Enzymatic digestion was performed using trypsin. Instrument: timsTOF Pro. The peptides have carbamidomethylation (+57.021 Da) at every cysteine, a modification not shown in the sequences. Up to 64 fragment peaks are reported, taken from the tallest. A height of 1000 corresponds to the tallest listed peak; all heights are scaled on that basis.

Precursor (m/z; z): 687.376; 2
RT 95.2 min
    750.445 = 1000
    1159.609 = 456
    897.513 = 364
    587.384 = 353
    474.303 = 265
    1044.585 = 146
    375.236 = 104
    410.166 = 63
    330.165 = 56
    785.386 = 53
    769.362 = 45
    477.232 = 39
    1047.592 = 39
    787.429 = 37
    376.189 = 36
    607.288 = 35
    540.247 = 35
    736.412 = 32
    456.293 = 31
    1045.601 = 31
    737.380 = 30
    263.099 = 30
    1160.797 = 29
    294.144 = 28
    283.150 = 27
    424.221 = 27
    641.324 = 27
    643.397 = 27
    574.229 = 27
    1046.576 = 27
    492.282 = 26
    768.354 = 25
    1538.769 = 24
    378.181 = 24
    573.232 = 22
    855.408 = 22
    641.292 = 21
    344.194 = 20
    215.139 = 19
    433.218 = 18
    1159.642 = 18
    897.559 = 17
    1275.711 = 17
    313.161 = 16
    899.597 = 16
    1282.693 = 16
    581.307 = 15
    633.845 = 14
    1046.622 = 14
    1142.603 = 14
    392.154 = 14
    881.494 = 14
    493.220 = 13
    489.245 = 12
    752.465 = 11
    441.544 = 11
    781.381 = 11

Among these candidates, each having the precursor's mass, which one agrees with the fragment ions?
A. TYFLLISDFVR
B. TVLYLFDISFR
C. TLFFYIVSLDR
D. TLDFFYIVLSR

Result: D, TLDFFYIVLSR. Matching the b and y ions to the spectrum gives 1 for A, 0 for B, 2 for C and 10 for D.

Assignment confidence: fairly high
Fragment ions:
b2	215.14
internal DF	263.10
b3	330.17
y3	375.24
internal DFF	410.17
internal FYI	424.22
y4-H2O	456.29
y4	474.30
b4	477.23
internal DFFY	573.23
y5	587.38
y6	750.45
b6-H2O	769.36
y7	897.51
y8	1044.59
y9	1159.61